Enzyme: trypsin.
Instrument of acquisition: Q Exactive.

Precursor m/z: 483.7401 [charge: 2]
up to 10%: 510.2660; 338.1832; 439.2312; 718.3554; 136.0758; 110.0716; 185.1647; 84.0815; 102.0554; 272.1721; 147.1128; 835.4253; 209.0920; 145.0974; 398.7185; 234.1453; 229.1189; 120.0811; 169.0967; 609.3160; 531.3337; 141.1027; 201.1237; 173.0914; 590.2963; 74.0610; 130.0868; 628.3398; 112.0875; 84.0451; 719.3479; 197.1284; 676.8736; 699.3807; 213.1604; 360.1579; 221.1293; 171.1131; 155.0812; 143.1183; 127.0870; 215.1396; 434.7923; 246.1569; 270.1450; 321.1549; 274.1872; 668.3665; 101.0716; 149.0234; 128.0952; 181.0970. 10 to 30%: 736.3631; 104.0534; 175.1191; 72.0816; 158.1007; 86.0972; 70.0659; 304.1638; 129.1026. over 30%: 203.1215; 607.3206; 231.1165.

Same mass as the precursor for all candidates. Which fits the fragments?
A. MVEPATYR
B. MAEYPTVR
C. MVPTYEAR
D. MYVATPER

The answer is MVEPATYR, option A. Matched b and y ion counts: 10 for A, 3 for B, 5 for C and 3 for D.

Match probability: 0.99
Peak annotations:
mz,ion
70.07,imm P
72.08,imm V
74.06,imm T
84.05,imm E-H2O
102.06,imm E
104.05,imm M
112.09,imm R-NH3
136.08,imm Y
141.10,int. PA-CO
145.10,int. AT-CO
155.08,int. AT-H2O
169.10,int. PA
173.09,int. AT
175.12,y1
201.12,int. VE-CO
203.12,a2
229.12,int. VE
231.12,b2
270.15,int. PAT
304.16,y5(2+)
321.15,y2-NH3
338.18,y2
360.16,b3
439.23,y3
510.27,y4
590.30,y5-NH3
607.32,y5
718.36,y6-H2O
736.36,y6
835.43,y7